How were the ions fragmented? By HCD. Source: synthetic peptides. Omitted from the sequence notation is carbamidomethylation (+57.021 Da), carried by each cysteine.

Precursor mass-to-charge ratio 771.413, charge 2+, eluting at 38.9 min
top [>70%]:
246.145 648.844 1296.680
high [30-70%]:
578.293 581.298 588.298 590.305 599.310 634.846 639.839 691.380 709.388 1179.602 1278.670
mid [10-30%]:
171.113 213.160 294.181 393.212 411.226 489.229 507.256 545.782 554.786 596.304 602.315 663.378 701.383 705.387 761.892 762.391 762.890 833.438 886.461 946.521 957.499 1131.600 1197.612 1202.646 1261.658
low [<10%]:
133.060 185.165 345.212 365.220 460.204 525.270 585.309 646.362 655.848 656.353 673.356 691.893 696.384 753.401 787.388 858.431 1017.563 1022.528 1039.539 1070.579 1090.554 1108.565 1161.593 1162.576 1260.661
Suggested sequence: EPLANAIKSDSAVIGG
Certainty: very strong
Matched intensity: 68% | Bond coverage: 9 of 15
Identified fragments: y_2 at 133.060, int AV at 171.113, int VI-CO at 185.165, int VI at 213.160, y_3 at 246.145, y_4 at 345.212, b_4-H2O at 393.212, b_4 at 411.226, b_5-H2O at 507.256, b_5 at 525.270, b_11-H2O^2 at 554.786, b_6-H2O at 578.293, b_12-H2O^2 at 590.305, b_6 at 596.304, b_12^2 at 599.310, b_13-H2O^2 at 639.839, b_13^2 at 648.844, b_7-H2O at 691.380, b_14-H2O^2 at 696.384, b_14^2 at 705.387, b_7 at 709.388, y_9 at 833.438, y_10 at 946.521, y_11 at 1017.563, b_10 at 1039.539, b_11-H2O at 1108.565, y_12 at 1131.600, b_12-H2O at 1179.602, b_12 at 1197.612, y_13 at 1202.646, b_13-H2O at 1278.670, b_13 at 1296.680